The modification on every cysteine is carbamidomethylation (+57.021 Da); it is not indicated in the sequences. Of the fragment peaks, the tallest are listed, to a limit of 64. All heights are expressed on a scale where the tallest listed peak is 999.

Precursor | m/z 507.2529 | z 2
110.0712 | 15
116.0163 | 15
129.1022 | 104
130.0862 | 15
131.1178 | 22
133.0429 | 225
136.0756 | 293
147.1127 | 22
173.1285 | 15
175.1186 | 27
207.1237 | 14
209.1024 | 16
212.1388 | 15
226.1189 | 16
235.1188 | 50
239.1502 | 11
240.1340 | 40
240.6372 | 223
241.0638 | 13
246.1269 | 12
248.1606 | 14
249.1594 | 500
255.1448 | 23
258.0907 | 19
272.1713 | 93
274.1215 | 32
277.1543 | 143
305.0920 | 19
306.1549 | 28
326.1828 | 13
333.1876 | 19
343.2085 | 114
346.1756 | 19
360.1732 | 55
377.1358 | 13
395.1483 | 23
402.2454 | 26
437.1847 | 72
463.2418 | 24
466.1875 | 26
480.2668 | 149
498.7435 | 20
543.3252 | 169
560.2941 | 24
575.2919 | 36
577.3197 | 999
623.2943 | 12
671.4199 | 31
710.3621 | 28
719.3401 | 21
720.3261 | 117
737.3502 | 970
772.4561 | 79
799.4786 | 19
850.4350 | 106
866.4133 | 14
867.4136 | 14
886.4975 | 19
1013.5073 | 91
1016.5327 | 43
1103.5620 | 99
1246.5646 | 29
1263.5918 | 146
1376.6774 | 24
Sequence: YICPHAPR [firm]
Mods: only the fixed ones
Chemical formula: C45H68N14O11S
Calculated monoisotopic mass: 1012.4913 Da
Matched intensity: 77%
Bonds covered: 7 of 7
Precursor neutral mass: 1012.491 Da
Order not fixed by the main ion series: none
Labelled peaks: {"175.1186": "y(1)", "272.1713": "y(2)", "343.2085": "y(3)", "480.2668": "y(4)", "240.6372": "y(4)++", "577.3197": "y(5)", "737.3502": "y(6)", "850.4350": "y(7)", "277.1543": "b(2)", "437.1847": "b(3)", "255.1448": "y(2)-NH3", "326.1828": "y(3)-NH3", "463.2418": "y(4)-NH3", "560.2941": "y(5)-NH3", "720.3261": "y(6)-NH3", "249.1594": "a(2)", "498.7435": "precursor-NH3++", "207.1237": "PH-CO internal", "209.1024": "HA internal", "235.1188": "PH internal", "246.1269": "IC-CO internal", "258.0907": "CP internal", "274.1215": "IC internal", "306.1549": "PHA internal", "395.1483": "CPH internal", "466.1875": "CPHA internal", "110.0712": "imm(H)", "133.0429": "imm(C(cam))", "136.0756": "imm(Y)"}

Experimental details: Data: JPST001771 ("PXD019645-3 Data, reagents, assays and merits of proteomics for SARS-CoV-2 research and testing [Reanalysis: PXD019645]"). The study provides deep proteomes of cell line models used in SARS-CoV-2 research (Calu-3, Caco-2, ACE2-transfected A549, Vero E6) and follows proteome changes upon SARS-CoV-2 infection of Vero E6 cells. It also builds spectral libraries for DIA and PRM assays of viral proteins. Sample details: material: cells. For digestion, trypsin was used. Instrument used: Orbitrap Fusion Lumos.